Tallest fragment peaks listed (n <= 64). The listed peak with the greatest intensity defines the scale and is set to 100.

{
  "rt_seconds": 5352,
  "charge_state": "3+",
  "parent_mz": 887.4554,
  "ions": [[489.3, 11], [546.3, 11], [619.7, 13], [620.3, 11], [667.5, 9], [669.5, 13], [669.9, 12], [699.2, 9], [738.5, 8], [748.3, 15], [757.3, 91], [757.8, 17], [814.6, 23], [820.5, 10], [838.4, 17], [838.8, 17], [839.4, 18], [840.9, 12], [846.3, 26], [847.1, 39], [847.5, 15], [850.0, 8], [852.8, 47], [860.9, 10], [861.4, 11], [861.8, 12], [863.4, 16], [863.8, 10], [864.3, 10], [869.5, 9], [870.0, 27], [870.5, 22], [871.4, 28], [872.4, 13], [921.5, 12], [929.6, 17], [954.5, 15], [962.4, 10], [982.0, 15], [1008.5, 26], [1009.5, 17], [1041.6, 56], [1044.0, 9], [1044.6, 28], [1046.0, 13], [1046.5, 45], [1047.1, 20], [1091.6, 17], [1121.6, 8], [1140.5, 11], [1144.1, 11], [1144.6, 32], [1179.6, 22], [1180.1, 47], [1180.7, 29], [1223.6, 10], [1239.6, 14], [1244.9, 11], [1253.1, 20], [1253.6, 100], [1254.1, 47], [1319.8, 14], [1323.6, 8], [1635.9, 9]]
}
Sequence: (tmtpro)-ALTSADVEFVTTLHGDEPVAFH
Estimated confidence: 99%
PTMs: a TMTpro tag on the N-terminus; Formula: C114[13C]7H183N27[15N]2O38; Error: -0.4 ppm; Intensity explained: 32%; Bonds covered: 15 of 21; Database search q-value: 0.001; Neutral mass: 2659.344 Da; Cleavage: one end was not made by the enzyme; Order not shown by the fragments: A1-L2, T3-A5, F9-V10, P18-V19
Peak identities: y6 = 699.2; y7 = 814.6; y8 = 871.4; y9 = 1008.5; y10 = 1121.6; y12 = 1323.6; y15^2 = 850.0; b2 = 489.3; b5 = 748.3; b6 = 863.4; b7 = 962.4; b8 = 1091.6; b16^2 = 982.0; b17^2 = 1046.5; b19^2 = 1144.1; b20^2 = 1179.6; b21^2 = 1253.6; b10-H2O = 1319.8; y8 M+1 = 872.4; y9 M+1 = 1009.5

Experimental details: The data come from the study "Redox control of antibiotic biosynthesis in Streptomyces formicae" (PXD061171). Sample organism: Streptomyces formicae. The peptides come from proteins digested with trypsin. Mass spectrometer Orbitrap Eclipse, fragmentation CID. Fragments were measured at unit resolution, so match them within 0.5 m/z.